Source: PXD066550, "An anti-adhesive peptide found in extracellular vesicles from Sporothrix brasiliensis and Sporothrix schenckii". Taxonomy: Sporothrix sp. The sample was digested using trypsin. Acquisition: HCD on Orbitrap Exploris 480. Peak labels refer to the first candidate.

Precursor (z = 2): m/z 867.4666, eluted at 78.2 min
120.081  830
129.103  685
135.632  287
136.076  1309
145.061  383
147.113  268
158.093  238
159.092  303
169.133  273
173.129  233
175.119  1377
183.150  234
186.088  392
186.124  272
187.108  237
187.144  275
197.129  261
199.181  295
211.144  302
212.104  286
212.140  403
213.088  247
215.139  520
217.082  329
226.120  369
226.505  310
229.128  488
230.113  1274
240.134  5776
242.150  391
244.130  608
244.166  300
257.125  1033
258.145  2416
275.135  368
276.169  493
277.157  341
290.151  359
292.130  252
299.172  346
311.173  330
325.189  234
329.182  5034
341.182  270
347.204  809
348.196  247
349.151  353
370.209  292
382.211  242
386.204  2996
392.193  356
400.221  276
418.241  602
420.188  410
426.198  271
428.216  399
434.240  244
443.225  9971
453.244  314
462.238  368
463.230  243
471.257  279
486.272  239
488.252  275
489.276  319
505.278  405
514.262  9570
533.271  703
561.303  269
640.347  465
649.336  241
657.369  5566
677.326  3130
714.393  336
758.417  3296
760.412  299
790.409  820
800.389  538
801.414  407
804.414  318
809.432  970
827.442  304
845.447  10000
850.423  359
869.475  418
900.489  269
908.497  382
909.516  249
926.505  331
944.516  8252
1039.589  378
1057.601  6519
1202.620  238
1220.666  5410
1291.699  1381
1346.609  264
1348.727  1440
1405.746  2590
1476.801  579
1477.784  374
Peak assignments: y1 +R at 175.119, y2 +T at 276.169, y3 +A at 347.204, y4 +A at 418.241, y5 +A at 489.276, y7 +PA at 657.369, y8 +T at 758.417, y9 +S at 845.447, y10 +V at 944.516, y11 +I at 1057.601, y12 +Y at 1220.666, y13 +A at 1291.699, y14 +G at 1348.727, y15 +G at 1405.746, b1 +(+43.01)-T at 145.061, b2 +I at 258.145, b3 +A at 329.182, b4 +G at 386.204, b5 +G at 443.225, b6 +A at 514.262, b7 +Y at 677.326, b8 +I at 790.409, y1-NH3 at 158.093, y7-NH3 at 640.347, y9-H2O at 827.442, y10-H2O at 926.505, y11-H2O at 1039.589, b2-H2O at 240.134, b3-H2O at 311.173, int. AGG at 186.088, int. VS at 187.108, int. AAT-H2O at 226.120, int. IAG at 242.150, int. AAT at 244.130, int. AGGA at 257.125, int. YI at 277.157, int. GAY at 292.130, int. IAGG at 299.172, int. TPAA at 341.182, int. GGAY at 349.151, int. PAAAA at 382.211, immonium Y at 136.076
Peptide candidates:
  (+43.01)-TIAGGAYIVSTPAAAATR, probability 0.90
PTMs: carbamylation on the N-terminus
Elemental formula: C75H124N22O25
Calculated mass: 1732.9108 Da
Explained intensity: 82%
Bond coverage: 16 of 17
Order not shown by the fragments: P12-A13